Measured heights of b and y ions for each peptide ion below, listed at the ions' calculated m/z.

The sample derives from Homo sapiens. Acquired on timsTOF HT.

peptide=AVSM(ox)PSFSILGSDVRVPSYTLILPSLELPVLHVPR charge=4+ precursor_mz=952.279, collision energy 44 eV
405.180(597) b4
508.299(463) y4
678.904(999) y12++
736.333(341) b7
791.988(767) y14++
817.504(390) y7
930.588(439) y8
936.450(426) b9
1024.101(536) y18++
1059.631(779) y9
1112.570(914) b21++
1169.112(682) b22++
1356.800(451) y12
1407.682(695) b14

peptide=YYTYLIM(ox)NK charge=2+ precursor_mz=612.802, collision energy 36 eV
261.156(486) y2
327.134(675) b2
408.191(999) y3
428.182(414) b3
521.275(324) y4
591.245(990) b4
634.359(405) y5
797.423(486) y6
898.470(657) y7
1061.534(198) y8

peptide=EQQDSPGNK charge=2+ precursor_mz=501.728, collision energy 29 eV
261.156(568) y2
318.177(999) y3
415.230(358) y4
502.262(953) y5
617.289(504) y6
745.348(504) y7
873.406(806) y8

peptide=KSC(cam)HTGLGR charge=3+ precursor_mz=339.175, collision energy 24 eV
320.680(492) y6++
345.224(399) y3
402.246(999) y4
444.211(399) y8++
503.294(662) y5
513.224(248) b4
640.353(921) y6
800.383(191) y7

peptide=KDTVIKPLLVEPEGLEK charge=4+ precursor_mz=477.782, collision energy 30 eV
276.155(791) y2
444.245(350) b4
446.261(921) y4
504.826(999) b9++
557.329(661) b5
672.356(675) y6
801.399(934) y7

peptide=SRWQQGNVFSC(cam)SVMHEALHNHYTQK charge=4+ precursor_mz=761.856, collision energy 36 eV
244.140(110) b2
275.171(62) y2
279.643(57) b4++
343.672(74) b5++
372.183(85) b6++
376.219(65) y3
395.696(80) y6++
429.204(352) b7++
430.220(138) b3
464.225(46) y7++
478.738(417) b8++
520.767(54) y8++
539.282(181) y4
552.273(190) b9++
556.286(97) y9++
558.278(405) b4
595.789(148) b10++
620.807(38) y10++
675.804(40) b11++
676.341(182) y5
686.337(210) b5
689.337(141) y11++
719.320(52) b12++
743.358(273) b6
754.857(207) y12++
768.854(83) b13++
790.384(130) y6
804.391(186) y13++
834.375(30) b14++
847.907(253) y14++
857.401(121) b7
902.904(26) b15++
927.443(50) y7
927.922(152) y15++
956.470(793) b8
967.425(65) b16++
971.438(999) y16++
1002.944(38) b17++
1040.527(89) y8
1044.973(781) y17++
1059.486(36) b18++
1094.507(126) y18++
1103.538(149) b9
1111.564(83) y9
1128.015(35) b19++
1151.528(50) y19++
1180.039(82) y20++
1185.037(31) b20++
1190.570(65) b10
1240.607(109) y10
1244.068(40) y21++
1308.098(58) y22++
1335.098(32) b22++
1377.666(28) y11
1437.633(56) b12
1508.706(24) y12
1536.701(50) b13
1667.742(24) b14

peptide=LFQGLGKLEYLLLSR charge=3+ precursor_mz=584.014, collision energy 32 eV
375.235(987) y3
446.240(634) b4
488.319(451) y4
601.403(658) y5
616.345(426) b6
681.411(914) y12++
764.466(999) y6
857.524(341) b8
1006.593(560) y8

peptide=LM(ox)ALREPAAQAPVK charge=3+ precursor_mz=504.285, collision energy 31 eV
343.234(433) y3
485.263(999) b9++
584.811(650) b11++
590.346(419) y11++
613.367(342) y6
625.864(510) y12++
684.404(377) y7
699.382(496) y13++
730.392(210) b6